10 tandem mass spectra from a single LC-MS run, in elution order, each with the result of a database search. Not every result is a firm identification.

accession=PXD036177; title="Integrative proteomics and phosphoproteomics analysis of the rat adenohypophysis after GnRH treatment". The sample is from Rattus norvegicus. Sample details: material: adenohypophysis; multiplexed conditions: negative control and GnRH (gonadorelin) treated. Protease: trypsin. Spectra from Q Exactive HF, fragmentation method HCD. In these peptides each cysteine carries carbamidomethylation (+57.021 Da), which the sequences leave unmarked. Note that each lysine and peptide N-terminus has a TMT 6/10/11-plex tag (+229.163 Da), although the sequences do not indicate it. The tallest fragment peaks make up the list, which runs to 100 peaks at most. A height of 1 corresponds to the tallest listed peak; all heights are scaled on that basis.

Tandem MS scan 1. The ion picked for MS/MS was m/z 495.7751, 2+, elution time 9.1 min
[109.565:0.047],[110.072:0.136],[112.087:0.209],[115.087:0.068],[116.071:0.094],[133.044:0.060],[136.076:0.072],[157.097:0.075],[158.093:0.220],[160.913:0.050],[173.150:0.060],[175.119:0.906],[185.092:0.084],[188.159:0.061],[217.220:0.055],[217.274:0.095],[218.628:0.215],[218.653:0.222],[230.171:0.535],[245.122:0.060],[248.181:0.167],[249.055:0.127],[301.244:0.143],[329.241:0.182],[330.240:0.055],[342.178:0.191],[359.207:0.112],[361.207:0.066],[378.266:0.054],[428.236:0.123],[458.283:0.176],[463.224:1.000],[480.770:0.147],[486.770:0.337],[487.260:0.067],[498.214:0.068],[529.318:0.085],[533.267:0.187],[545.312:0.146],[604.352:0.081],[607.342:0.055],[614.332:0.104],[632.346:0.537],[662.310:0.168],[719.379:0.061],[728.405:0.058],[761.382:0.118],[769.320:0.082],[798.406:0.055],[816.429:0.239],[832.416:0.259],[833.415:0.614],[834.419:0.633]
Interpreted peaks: 175.119 y1, 632.346 b4, 230.171 intact tag, 486.770 precursor-H2O^2+, 816.429 b6, 158.093 y1-NH3, 112.087 imm. R-NH3, 342.178 y3-NH3, 533.267 y5, 329.241 b1, 458.283 b2, 662.310 y6, 545.312 b3, 301.244 a1, 359.207 y3, 614.332 b4-H2O, 604.352 a4, 487.260 precursor-NH3^2+, 245.122 y2-NH3
Best candidate: VESSPSR
Confidence: 55%
Close rivals: none

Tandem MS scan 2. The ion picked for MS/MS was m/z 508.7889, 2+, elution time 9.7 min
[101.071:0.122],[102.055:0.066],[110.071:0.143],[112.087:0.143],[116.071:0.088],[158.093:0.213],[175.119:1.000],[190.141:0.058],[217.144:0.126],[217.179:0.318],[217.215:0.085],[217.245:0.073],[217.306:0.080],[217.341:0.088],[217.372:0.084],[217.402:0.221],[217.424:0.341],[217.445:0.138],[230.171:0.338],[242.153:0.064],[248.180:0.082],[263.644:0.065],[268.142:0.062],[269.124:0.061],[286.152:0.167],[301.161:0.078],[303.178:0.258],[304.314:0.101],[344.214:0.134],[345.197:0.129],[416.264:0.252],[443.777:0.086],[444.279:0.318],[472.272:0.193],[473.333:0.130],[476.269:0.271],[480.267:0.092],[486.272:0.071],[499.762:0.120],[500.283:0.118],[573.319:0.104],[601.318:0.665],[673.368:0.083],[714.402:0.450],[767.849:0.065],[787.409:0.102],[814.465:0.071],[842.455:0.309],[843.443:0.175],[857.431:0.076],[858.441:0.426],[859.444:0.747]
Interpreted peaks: 175.119 y1, 601.318 b4, 714.402 b5, 230.171 intact tag, 444.279 a3, 842.455 b6, 303.178 y2, 416.264 y3, 158.093 y1-NH3, 472.272 b3, 286.152 y2-NH3, 112.087 imm. R-NH3, 344.214 b2, 101.071 imm. Q, 500.283 precursor-NH3^2+, 573.319 a4, 673.368 y5, 814.465 a6, 102.055 imm. E, 242.153 internal LQ
Best candidate: GGQELQR
Confidence: 55%
Close rivals: none

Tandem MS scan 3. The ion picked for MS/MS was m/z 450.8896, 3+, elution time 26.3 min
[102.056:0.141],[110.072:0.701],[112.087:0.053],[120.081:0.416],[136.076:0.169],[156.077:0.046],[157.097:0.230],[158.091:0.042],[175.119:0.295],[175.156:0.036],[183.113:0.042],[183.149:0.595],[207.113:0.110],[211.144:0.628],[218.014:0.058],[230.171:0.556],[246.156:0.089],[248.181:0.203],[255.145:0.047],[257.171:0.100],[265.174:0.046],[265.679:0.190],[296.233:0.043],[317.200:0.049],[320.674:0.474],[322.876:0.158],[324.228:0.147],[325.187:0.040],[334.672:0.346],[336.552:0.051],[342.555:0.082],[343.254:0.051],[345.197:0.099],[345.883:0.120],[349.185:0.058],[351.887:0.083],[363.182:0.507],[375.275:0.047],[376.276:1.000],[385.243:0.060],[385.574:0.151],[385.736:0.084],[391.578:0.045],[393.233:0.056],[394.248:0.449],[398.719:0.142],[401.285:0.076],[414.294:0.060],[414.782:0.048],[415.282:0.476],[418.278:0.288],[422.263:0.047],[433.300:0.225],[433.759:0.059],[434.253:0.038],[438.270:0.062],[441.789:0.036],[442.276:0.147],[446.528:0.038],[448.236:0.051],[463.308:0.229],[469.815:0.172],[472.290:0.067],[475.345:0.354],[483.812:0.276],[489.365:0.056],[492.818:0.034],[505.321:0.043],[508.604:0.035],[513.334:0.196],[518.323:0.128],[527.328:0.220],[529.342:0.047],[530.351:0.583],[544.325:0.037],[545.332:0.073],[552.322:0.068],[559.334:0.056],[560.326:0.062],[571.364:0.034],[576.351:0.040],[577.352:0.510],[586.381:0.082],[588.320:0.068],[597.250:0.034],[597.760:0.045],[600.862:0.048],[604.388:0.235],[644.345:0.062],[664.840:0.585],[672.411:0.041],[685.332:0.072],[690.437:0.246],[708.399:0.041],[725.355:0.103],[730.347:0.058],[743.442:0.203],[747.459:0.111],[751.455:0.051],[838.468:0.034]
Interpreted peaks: nothing assigned
Best candidate: unassigned

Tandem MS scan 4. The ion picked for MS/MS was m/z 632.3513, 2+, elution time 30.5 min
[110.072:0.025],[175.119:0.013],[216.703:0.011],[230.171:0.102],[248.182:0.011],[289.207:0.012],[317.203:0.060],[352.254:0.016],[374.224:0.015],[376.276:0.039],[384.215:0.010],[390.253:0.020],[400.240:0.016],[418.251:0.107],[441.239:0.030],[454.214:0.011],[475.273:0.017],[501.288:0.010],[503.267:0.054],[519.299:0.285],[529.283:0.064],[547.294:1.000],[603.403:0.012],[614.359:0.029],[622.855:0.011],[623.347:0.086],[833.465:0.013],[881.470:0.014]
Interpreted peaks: nothing assigned
Best candidate: none found

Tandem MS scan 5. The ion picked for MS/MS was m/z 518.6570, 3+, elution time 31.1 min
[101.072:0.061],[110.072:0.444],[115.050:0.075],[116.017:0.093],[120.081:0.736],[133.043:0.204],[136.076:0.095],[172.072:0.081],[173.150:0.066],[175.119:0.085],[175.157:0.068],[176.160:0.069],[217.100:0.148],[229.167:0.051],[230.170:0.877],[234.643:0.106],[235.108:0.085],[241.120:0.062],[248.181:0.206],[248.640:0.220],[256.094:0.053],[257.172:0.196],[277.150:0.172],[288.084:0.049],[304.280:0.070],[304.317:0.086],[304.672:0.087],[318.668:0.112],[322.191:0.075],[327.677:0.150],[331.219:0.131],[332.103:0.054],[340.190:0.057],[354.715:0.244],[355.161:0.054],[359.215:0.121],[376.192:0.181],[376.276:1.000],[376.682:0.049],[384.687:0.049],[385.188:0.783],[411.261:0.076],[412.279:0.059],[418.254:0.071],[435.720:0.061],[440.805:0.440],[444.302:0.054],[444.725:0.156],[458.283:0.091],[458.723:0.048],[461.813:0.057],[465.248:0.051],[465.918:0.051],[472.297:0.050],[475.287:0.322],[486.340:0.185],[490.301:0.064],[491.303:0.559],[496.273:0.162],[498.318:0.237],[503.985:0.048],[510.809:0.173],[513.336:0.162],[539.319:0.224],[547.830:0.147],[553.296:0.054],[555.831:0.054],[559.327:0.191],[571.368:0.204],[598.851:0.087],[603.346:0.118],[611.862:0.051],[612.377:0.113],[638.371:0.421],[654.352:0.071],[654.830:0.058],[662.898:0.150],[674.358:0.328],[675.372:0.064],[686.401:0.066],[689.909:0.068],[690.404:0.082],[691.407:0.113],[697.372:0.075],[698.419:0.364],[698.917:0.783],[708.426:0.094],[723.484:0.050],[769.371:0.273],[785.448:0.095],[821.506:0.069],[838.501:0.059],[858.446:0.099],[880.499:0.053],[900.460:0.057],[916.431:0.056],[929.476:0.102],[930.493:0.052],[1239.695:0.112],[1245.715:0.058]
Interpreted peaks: 376.276 y1, 230.170 intact tag, 120.081 imm. F, 440.805 y3^2+, 674.358 b4, 498.318 y4^2+, 559.327 b3, 331.219 b1, 612.377 y6^2+, 444.302 b2, 555.831 y5^2+
Best candidate: TIDDFKK
Confidence: 75%
Close rivals: none
Likely co-fragmented peptide: EHGTDFFDK/3 at m/z 518.61, with 491.303 y2, 496.273 b2, 553.296 b3, 638.371 y3, 769.371 b5, 916.431 b6

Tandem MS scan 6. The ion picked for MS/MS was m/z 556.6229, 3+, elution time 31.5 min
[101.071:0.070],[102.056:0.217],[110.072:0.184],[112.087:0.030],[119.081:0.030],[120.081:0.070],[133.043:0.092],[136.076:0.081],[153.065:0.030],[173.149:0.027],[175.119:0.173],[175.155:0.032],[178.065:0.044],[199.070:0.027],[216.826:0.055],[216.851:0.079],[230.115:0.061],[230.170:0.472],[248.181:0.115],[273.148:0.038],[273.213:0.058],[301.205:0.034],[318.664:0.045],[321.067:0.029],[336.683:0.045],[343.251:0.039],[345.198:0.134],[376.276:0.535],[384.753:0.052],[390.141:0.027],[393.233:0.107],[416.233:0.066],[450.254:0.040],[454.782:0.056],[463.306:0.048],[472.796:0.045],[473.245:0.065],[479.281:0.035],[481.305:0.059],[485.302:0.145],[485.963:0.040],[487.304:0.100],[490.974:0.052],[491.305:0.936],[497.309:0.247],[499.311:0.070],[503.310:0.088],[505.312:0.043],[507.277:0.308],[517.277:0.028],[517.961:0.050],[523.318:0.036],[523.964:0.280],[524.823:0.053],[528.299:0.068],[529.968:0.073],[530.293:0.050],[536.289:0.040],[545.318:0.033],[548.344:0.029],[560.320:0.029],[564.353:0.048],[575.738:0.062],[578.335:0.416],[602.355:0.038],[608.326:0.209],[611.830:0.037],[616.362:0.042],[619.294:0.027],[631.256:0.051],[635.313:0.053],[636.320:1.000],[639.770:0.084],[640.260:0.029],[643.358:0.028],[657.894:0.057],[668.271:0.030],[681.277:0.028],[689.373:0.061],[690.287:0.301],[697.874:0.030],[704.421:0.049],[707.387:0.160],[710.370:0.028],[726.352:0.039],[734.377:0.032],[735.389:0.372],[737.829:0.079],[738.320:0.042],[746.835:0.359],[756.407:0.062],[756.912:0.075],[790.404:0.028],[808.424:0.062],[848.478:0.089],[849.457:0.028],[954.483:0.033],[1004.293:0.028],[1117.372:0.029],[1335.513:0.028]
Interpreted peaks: 636.320 b4, 376.276 y1, 230.170 intact tag, 578.335 y3, 102.056 imm. E, 608.326 a4, 393.233 b1, 136.076 imm. Y, 463.306 y2, 450.254 b2, 560.320 y3-H2O
Best candidate: YGADIPEDDSK
Confidence: 65%
Close rivals: none

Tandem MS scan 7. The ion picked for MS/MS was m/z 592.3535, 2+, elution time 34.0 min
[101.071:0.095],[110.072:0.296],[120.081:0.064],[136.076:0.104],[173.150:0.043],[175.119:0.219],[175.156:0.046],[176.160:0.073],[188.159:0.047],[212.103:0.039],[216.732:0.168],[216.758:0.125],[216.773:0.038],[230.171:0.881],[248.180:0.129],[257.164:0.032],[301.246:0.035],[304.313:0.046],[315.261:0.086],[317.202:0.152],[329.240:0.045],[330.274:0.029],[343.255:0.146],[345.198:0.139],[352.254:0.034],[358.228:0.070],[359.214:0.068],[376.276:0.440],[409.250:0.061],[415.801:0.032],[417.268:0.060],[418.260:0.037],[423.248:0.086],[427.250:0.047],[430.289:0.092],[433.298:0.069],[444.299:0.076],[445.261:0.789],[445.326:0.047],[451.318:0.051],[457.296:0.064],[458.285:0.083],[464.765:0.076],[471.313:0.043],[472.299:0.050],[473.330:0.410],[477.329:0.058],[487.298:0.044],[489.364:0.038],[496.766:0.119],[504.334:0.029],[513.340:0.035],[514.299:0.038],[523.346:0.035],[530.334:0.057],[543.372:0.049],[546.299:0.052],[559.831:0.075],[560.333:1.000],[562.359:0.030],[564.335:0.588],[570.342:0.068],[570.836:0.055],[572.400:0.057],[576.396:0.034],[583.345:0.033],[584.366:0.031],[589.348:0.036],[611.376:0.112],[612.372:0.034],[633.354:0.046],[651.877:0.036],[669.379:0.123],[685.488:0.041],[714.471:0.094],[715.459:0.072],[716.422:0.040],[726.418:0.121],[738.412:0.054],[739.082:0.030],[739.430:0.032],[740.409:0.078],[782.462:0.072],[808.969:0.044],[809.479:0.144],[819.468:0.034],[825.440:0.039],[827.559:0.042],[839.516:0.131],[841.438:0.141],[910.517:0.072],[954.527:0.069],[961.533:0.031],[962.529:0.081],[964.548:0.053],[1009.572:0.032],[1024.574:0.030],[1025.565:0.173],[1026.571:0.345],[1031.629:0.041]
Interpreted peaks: 230.171 intact tag, 175.119 y1, 317.202 a1, 345.198 b1, 839.516 y7, 669.379 b4, 726.418 y6, 101.071 imm. Q, 430.289 a2, 458.285 b2, 910.517 b6, 782.462 b5, 583.345 precursor-H2O^2+, 257.164 y2-NH3, 1009.572 b7
Best candidate: DLPNIQVR
Confidence: 70%
Close rivals: none

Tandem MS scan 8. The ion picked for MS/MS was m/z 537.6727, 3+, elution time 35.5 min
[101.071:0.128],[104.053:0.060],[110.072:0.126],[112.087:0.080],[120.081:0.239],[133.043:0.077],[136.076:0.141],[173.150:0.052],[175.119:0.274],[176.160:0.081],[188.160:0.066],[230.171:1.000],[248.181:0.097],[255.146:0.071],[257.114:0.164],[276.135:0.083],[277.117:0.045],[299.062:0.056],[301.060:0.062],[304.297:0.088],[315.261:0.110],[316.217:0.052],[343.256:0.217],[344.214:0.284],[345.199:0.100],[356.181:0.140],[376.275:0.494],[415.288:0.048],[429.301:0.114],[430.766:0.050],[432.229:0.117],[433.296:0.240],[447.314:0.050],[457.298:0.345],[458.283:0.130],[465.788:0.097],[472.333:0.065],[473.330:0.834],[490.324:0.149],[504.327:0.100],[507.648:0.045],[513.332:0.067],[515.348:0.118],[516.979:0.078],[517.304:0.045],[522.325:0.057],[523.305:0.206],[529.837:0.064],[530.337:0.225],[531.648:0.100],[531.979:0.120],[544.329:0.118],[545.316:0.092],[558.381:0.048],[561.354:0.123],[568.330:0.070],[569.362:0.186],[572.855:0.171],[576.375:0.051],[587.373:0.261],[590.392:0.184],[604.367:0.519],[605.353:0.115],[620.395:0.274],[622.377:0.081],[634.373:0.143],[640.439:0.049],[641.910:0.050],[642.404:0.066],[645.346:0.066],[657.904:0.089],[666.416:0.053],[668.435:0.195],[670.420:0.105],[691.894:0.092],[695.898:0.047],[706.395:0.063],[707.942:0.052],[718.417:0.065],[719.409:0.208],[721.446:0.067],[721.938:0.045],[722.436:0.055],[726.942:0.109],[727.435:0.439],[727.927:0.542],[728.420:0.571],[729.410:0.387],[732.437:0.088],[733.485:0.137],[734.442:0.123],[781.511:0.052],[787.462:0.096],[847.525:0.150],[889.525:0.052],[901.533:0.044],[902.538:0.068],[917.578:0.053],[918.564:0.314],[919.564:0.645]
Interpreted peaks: nothing assigned
Best candidate: unidentified

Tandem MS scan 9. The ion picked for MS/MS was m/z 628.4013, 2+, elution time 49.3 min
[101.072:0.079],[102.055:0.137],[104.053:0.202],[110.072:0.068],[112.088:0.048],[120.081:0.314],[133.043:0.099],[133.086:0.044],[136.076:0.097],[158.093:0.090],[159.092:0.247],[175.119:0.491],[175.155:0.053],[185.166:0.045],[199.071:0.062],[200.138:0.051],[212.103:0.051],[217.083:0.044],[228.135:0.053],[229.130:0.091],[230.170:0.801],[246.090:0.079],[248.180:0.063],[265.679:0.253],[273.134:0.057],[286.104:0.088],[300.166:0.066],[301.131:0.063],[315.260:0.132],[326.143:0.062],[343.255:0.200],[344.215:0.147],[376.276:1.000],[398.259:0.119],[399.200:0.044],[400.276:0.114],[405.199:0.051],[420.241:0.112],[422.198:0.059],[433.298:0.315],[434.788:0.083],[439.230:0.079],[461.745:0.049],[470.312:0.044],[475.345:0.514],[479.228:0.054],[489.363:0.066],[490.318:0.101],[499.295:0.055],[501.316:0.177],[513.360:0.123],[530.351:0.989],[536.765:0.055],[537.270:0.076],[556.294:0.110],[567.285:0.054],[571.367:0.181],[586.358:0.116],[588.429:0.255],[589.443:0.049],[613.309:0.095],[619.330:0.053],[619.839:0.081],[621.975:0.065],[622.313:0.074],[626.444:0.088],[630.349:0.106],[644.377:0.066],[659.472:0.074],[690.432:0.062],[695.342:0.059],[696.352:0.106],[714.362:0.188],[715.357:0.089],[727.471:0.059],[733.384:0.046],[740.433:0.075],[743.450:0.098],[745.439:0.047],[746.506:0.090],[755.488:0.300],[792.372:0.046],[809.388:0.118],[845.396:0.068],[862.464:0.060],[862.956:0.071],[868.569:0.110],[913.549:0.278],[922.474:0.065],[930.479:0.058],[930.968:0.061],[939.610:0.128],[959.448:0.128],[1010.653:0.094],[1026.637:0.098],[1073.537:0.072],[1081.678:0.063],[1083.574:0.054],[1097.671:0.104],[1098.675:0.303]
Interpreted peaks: 230.170 intact tag, 175.119 y1, 913.549 y8, 343.255 b1, 315.260 a1, 513.360 b3, 400.276 b2, 158.093 y1-NH3, 626.444 b4, 1081.678 b8, 112.088 imm. R-NH3
Best candidate: IGILDINLR
Confidence: 50%
Close rivals: none
Likely co-fragmented peptide: NPDGTMNLMNWECAIPGK/4 at m/z 627.31, with 376.276 y1, 433.298 y2, 530.351 y3, 556.294 b3, 714.362 b5, 959.448 b7

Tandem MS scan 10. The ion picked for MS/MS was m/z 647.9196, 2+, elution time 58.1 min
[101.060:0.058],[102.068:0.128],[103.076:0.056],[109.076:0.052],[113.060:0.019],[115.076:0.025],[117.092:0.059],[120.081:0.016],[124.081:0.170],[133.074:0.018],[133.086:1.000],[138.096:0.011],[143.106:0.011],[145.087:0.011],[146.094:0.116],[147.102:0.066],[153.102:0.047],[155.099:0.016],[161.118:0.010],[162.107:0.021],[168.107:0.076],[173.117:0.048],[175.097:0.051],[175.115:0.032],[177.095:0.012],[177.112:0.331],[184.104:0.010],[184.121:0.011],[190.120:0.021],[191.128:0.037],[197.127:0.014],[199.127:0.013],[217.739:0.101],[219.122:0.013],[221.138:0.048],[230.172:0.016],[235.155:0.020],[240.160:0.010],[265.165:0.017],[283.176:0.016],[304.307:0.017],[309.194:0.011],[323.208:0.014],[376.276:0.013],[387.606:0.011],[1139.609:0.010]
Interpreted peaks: nothing assigned
Best candidate: no peptide assigned